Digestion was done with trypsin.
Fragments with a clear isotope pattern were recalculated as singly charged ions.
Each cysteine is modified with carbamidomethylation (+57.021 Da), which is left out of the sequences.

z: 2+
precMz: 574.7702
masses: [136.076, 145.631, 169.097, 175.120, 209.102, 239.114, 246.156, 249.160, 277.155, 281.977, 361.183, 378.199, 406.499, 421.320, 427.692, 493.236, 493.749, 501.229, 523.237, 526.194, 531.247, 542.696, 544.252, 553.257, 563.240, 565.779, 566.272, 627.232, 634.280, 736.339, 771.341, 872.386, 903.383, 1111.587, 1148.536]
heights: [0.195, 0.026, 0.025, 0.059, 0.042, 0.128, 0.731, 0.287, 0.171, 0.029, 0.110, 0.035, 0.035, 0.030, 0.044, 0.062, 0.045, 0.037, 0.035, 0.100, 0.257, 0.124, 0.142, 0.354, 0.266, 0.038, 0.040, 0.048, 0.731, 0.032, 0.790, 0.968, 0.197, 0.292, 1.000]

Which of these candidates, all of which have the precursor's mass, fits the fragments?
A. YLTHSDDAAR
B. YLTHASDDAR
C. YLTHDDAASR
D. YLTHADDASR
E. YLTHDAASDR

B, sequence YLTHASDDAR.

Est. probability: 0.99
Annotation: 1148.536 = precursor, 872.386 = y8, 771.341 = y7, 246.156 = y2, 634.280 = y6, 249.160 = a2, 563.240 = y5, 903.383 = b8, 136.076 = Y immonium, 277.155 = b2, 239.114 = internal TH, 361.183 = y3, 493.236 = y9(2+), 175.120 = y1, 427.692 = y8-H2O(2+), 209.102 = internal HA, 378.199 = b3